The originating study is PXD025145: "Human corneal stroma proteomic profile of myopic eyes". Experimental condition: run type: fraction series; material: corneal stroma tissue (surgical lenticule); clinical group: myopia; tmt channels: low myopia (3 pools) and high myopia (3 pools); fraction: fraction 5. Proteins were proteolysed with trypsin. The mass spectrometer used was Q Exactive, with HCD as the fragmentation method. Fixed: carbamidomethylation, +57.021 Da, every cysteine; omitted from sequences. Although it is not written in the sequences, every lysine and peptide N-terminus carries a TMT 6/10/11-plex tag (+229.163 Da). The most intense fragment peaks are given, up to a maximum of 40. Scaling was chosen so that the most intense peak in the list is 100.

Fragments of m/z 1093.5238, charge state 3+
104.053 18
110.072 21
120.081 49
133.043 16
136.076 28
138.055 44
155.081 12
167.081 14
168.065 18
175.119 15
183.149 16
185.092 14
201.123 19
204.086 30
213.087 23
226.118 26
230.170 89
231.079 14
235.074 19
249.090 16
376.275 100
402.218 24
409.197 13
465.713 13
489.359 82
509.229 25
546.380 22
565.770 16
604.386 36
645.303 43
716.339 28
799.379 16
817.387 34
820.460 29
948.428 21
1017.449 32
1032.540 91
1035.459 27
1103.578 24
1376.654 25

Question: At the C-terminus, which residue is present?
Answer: Lysine, written K.

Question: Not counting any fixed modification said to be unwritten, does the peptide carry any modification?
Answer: Yes. Modification entry: oxidation on M14 and oxidation on M15.

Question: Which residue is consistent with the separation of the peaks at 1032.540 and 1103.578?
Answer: They sit 71.038 apart, and that matches alanine (A) (residue mass 71.037).

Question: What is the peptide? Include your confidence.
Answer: GDQDATMSILDISM[Oxidation]M[Oxidation]TGFAPDTDDLK
Estimated probability: 99%

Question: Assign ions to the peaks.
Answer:
| m/z | ion |
|---|---|
| 104.053 | imm(M) |
| 120.081 | imm(F) |
| 185.092 | int. PD-CO |
| 201.123 | int. SI |
| 213.087 | int. PD |
| 230.170 | intact tag |
| 231.079 | int. M[Oxidation]T-H2O |
| 235.074 | int. SM[Oxidation] |
| 249.090 | int. M[Oxidation]T |
| 376.275 | y1+ |
| 402.218 | b2+ |
| 489.359 | y2+ |
| 604.386 | y3+ |
| 645.303 | b4+ |
| 716.339 | b5+ |
| 799.379 | b6-H2O+ |
| 817.387 | b6+ |
| 820.460 | y5+ |
| 948.428 | b7+ |
| 1017.449 | b8-H2O+ |
| 1032.540 | y7+ |
| 1035.459 | b8+ |
| 1103.578 | y8+ |
| 1376.654 | b11+ |

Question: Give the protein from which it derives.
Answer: Complement C3 (C3, P01024), residues 1394 to 1419.

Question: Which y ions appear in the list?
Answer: y1, y2, y3, y5, y7 and y8.

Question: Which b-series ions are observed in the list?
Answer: b2, b4, b5, b6, b7, b8 and b11.